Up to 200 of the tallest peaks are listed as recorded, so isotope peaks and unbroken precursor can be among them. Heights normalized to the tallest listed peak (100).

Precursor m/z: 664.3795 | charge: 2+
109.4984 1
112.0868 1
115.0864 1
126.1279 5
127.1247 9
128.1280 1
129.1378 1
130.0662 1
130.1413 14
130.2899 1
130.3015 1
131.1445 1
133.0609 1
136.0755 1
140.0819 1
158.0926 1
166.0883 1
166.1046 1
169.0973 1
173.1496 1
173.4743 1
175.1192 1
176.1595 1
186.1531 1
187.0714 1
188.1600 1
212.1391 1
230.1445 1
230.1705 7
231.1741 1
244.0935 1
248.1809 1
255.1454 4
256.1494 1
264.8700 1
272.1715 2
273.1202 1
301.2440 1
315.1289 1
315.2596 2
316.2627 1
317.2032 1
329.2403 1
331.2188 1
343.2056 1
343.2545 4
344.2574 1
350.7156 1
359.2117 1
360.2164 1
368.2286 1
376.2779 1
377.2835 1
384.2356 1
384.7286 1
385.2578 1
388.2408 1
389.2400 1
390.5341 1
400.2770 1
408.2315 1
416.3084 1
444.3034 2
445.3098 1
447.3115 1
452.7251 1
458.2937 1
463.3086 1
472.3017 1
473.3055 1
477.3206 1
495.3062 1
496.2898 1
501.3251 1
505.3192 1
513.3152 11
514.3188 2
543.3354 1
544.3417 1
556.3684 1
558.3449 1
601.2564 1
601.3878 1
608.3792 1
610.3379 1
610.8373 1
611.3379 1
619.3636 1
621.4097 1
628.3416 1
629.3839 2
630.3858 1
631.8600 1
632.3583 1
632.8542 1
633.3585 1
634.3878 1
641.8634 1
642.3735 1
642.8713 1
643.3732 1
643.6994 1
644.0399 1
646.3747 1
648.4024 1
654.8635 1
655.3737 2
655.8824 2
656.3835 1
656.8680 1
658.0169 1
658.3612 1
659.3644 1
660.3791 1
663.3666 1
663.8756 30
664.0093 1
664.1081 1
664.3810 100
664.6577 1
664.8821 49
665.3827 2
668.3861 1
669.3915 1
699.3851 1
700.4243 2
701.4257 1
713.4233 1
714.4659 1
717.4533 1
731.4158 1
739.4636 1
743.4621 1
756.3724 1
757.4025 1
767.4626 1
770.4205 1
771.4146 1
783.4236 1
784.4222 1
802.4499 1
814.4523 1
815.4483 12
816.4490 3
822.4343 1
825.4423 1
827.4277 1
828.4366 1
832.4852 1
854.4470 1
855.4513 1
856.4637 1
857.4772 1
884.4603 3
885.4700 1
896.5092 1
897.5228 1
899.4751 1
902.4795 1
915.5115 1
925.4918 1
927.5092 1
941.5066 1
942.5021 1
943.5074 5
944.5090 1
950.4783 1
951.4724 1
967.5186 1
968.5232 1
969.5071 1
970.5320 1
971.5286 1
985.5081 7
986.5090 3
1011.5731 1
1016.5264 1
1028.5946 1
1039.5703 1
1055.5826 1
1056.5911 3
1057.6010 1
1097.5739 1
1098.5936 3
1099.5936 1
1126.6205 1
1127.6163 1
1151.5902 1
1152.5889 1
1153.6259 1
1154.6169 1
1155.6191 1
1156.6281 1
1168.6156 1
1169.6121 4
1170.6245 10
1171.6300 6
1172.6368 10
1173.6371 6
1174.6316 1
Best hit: (tmt)-LTGGAADQLPR
Assignment confidence: 99%
Precursor mass error: -1.1 ppm; Bonds covered: 10 of 10; Protein match: Saposin B-type domain-containing protein (CHLRE_02g105200v5, A8I478); Protein positions: 445-455; Protein's organism: Chlamydomonas reinhardtii; Order not fixed by the main ion series: none
Fragment matches: 175.1192 y1 +R | 272.1715 y2 +P | 385.2578 y3 +L | 513.3152 y4 +Q | 628.3416 y5 +D | 699.3851 y6 +A | 770.4205 y7 +A | 884.4603 y9 +GG | 985.5081 y10 +T | 343.2545 b1 +(tmt)-L | 444.3034 b2 +T | 501.3251 b3 +G | 558.3449 b4 +G | 629.3839 b5 +A | 700.4243 b6 +A | 815.4483 b7 +D | 943.5074 b8 +Q | 1056.5911 b9 +L | 158.0926 y1-NH3 | 255.1454 y2-NH3 | 368.2286 y3-NH3 | 495.3062 y4-H2O | 496.2898 y4-NH3 | 610.3379 y5-H2O | 925.4918 b8-H2O | 1039.5703 b9-NH3 | 315.2596 a1 | 416.3084 a2 | 601.3878 a5 | 915.5115 a8 | 1028.5946 a9 | 655.3737 precursor-H2O(2+) | 664.3810 precursor(2+) | 187.0714 int. AD | 244.0935 int. DQ | 315.1289 int. ADQ | 112.0868 Imm-R-NH3 | 230.1705 tag ion | 126.1279 reporter | 127.1247 reporter | 128.1280 reporter | 129.1378 reporter | 130.1413 reporter | 131.1445 reporter | 231.1741 tag ion isotope | 256.1494 y2-NH3 isotope | 316.2627 a1 isotope | 344.2574 b1 isotope | 445.3098 b2 isotope | 514.3188 y4 isotope | 630.3858 b5 isotope | 664.8821 precursor(2+) isotope | 665.3827 precursor(2+) 2nd isotope | 701.4257 b6 isotope | 816.4490 b7 isotope | 885.4700 y9 isotope | 944.5090 b8 isotope | 986.5090 y10 isotope | 1057.6010 b9 isotope

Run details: Sampled organism(s): Chlamydomonas reinhardtii. Conditions of this sample: material: extracellular vesicles from culture medium. Enzyme: trypsin. MS/MS on Orbitrap Fusion, fragmentation by HCD.